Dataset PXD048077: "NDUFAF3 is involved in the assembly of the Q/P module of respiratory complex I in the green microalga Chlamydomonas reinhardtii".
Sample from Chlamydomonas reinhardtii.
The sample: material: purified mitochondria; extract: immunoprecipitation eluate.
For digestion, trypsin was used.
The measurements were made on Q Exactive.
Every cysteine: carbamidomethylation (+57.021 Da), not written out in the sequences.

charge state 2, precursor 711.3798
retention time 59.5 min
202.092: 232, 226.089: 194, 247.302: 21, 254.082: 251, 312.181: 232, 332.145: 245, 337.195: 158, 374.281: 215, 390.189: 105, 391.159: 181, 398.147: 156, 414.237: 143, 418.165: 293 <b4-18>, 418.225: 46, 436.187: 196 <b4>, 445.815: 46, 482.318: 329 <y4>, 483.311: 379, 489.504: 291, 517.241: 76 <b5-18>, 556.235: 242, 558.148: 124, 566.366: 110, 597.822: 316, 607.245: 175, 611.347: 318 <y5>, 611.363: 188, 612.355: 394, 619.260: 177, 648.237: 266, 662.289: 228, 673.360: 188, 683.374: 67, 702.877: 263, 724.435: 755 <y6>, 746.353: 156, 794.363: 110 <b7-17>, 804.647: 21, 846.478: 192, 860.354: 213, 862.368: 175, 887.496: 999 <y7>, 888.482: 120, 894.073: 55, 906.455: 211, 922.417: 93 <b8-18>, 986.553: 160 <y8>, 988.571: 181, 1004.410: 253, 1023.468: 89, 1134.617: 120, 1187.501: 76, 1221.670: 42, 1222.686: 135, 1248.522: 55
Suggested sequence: SNSFVYLEPLPR (0.90)
PTMs: none; Calculated monoisotopic mass: 1420.7351 Da; Error: +7.0 ppm; Intensity explained: 30%; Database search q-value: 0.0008; Observed mass: 1420.745 Da